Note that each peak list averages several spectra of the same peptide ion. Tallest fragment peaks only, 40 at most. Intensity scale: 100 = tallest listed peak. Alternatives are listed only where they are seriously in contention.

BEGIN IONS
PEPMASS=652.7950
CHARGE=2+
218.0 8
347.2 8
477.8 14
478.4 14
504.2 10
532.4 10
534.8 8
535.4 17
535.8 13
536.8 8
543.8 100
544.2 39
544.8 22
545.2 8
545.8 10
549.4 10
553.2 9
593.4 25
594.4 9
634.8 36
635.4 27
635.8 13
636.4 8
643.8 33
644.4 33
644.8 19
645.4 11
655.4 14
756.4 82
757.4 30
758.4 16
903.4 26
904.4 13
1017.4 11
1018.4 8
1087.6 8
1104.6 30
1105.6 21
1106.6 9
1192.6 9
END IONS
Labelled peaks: y2 +AK 218.0, y3 +E 347.2, y4 +M 478.4, y5 +D 593.4, y6 +Y 756.4, y7 +F 903.4, y8 +N 1017.4, y9 +S 1104.6, y9^2 553.2, b5 549.4, b9 1087.6, y9-H2O^2 543.8, b5-NH3 532.4, precursor-H2O^2 643.8, y5 13C 594.4, y6 13C 757.4, y7 13C 904.4, y8 13C 1018.4, y9 13C 1105.6
Sequence: LSSNFYDMEAK - very strong
Modified residues: none
Order not fixed by the main ion series: L1-S2, A10-K11

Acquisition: Sample from Danio rerio. Fragmented using CID. Expect fragment mass errors of up to 0.5 m/z.